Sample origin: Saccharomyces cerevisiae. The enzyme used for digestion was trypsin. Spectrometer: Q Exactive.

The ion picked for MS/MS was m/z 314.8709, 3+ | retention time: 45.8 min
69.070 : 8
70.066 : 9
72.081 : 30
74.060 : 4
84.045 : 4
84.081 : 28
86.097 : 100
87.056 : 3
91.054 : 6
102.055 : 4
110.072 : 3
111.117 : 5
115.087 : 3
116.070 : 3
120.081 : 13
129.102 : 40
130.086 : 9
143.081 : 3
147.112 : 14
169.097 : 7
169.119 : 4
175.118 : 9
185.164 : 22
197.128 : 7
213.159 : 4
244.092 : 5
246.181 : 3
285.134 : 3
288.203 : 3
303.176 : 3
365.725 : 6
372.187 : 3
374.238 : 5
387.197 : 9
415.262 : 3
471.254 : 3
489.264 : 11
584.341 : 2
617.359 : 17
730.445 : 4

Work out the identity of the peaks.
147.11: y1 +K; 74.06: y1++; 246.18: y2 +V; 374.24: y4 +GA; 489.26: y5 +D; 617.36: y6 +K; 730.45: y7 +L; 365.73: y7++; 415.26: y8++ +V; 213.16: b2 +IV; 129.10: y1-H2O; 130.09: y1-NH3; 471.25: y5-H2O; 185.16: a2; 244.09: internal DGA; 372.19: internal KDGA; 72.08: imm. V; 84.08: imm. K-NH3; 86.10: imm. L/I

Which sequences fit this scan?
- IVLKDGAVK (very high, 99%)

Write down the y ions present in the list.
y1, y2, y4, y5, y6, y7 and y8.